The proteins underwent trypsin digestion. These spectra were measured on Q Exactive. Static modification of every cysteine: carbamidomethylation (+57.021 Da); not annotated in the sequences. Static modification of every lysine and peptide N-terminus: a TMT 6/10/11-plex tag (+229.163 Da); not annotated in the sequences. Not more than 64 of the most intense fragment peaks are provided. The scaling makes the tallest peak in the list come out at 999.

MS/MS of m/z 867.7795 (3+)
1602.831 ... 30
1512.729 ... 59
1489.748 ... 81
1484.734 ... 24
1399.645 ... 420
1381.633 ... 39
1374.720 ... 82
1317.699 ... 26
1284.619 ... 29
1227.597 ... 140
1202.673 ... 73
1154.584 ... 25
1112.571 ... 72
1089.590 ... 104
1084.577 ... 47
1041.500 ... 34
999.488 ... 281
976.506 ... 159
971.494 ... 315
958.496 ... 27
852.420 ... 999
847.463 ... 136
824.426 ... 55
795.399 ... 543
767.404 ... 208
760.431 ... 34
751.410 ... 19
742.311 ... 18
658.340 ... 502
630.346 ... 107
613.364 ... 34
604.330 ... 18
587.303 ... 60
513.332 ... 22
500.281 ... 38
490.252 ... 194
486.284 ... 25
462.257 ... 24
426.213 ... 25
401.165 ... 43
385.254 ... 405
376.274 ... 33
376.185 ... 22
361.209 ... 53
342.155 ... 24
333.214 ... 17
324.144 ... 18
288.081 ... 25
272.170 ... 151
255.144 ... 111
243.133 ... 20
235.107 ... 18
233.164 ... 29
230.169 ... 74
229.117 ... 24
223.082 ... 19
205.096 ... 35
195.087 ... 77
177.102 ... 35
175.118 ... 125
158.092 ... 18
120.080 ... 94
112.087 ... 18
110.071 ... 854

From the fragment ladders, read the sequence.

From precursor m/z 867.7795 and charge 3+, the neutral mass comes to 2600.317 Da.

Reading from the C-terminal end, the y series starts at water plus a proton (19.018):
y1 175.118: +156.100 = R
y2 272.170: +97.052 = P
y3 385.254: +113.084 = L/I
y4 500.281: +115.027 = D
y5 613.364: +113.083 = L/I
y6 760.431: +147.067 = F
y7 847.463: +87.032 = S
y8 976.506: +129.043 = E
y9 1089.590: +113.084 = L/I
y10 1202.673: +113.083 = L/I
y11 1317.699: +115.026 = D
y12 1374.720: +57.021 = G
y13 1489.748: +115.028 = D
y14 1602.831: +113.083 = L/I
Last y ion to whole peptide (MH+): 998.49 = an open gap

Series: b; read from: N-terminus; start: a proton (1.007):
b1 361.209: +360.202 = M with the terminal +229.16
b2 490.252: +129.043 = E
b3 587.303: +97.051 = P
b4 658.340: +71.037 = A
b5 795.399: +137.059 = H
b6 852.420: +57.021 = G
b7 999.488: +147.068 = F
b8 1112.571: +113.083 = L/I
b9 1227.597: +115.026 = D
b10 1284.619: +57.022 = G
b11 1399.645: +115.026 = D
b12 1512.729: +113.084 = L/I

The matched peptide reads MEPAHGFIDGDLIESFLDLPR and has a calculated mass of 2600.315 Da. Note that the steps do not separate L from I.

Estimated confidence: 99%
Interpreted peaks:
ion	m/z
y1+	175.118
y2+	272.170
y3+	385.254
y4+	500.281
y5+	613.364
y6+	760.431
y7+	847.463
y8+	976.506
y9+	1089.590
y10+	1202.673
y11+	1317.699
y12+	1374.720
y13+	1489.748
y14+	1602.831
b1+	361.209
b2+	490.252
b3+	587.303
b4+	658.340
b5+	795.399
b6+	852.420
b7+	999.488
b8+	1112.571
b9+	1227.597
b10+	1284.619
b11+	1399.645
b12+	1512.729
y1-NH3+	158.092
y2-NH3+	255.144
y8-H2O+	958.496
b11-H2O+	1381.633
a1+	333.214
a2+	462.257
a4+	630.346
a5+	767.404
a6+	824.426
a7+	971.494
a8+	1084.577
a12+	1484.734
int(GF-CO)	177.102
int(HG)	195.087
int(GF)	205.096
int(ID)	229.117
int(SF)	235.107
int(IE)	243.133
int(DGD)	288.081
int(HGF)	342.155
int(FID)	376.185
int(IDGD)	401.165
imm H	110.071
imm R-NH3	112.087
imm F	120.080
cleaved tag	230.169